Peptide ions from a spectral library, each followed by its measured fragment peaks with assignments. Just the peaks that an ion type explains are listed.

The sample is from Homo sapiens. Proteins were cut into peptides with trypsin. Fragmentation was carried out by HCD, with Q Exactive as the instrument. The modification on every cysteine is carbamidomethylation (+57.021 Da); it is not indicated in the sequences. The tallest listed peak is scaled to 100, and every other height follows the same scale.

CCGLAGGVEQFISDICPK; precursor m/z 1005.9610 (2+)
```
1449.702  100% = y13
1520.735  73% = y14
1236.584  56% = y10
719.339  47% = y6
491.173  46% = b4
378.089  38% = b3
1392.693  32% = y12
562.212  28% = b5
463.177  28% = a4
1690.854  27% = y16
404.196  25% = y3
979.479  24% = y8
321.067  24% = b2
517.281  23% = y4
1107.539  21% = y9
832.416  21% = y7
244.165  18% = y2
1335.637  18% = y11
534.217  9% = a5
632.305  8% = y5
775.312  8% = b8
619.227  7% = b6
747.331  6% = a8
1432.651  6% = y13-NH3
```
Confidence: near certain